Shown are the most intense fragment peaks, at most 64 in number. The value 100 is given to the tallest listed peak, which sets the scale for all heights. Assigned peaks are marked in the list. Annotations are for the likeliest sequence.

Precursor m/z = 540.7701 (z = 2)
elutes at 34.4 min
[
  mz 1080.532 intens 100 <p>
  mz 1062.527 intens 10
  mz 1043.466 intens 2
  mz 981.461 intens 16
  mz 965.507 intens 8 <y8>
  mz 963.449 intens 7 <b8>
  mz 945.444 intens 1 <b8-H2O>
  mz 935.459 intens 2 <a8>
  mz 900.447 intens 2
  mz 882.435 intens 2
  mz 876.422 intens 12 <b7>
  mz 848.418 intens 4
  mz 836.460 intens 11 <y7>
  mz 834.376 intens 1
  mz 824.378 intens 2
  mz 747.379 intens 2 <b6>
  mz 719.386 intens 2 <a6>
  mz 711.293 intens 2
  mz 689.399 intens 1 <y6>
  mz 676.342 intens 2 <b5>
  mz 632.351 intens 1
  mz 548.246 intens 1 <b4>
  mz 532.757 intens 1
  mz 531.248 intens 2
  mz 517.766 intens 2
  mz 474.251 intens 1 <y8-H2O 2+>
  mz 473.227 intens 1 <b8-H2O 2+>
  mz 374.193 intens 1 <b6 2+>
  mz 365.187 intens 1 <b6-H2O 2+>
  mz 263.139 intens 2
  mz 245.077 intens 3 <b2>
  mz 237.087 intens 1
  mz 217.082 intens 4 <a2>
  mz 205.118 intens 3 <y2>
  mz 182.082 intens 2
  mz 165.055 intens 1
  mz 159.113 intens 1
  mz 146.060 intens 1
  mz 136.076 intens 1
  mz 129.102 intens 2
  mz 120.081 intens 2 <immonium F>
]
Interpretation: DEFRKAESV, probability 99%
Chemical formula: C46H73N13O17; Theoretical neutral mass: 1079.5247 Da; Precursor error: +0.8 ppm; Bonds covered: 8 of 8; Organism: Homo sapiens; Order not fixed by the main ion series: none

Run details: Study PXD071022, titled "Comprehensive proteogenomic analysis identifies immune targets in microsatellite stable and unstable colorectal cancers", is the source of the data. The sample originates from Homo sapiens. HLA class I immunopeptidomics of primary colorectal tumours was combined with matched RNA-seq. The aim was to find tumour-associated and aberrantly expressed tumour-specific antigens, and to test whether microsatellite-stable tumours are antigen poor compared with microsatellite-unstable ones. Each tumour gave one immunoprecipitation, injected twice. Experimental condition: material: primary tumor tissue (large intestine); clinical group: colorectal adenocarcinoma; extract: HLA class I peptides (W6/32 immunoprecipitation). No protease was used to prepare these peptides. Mass spectrometer used: Orbitrap Ascend.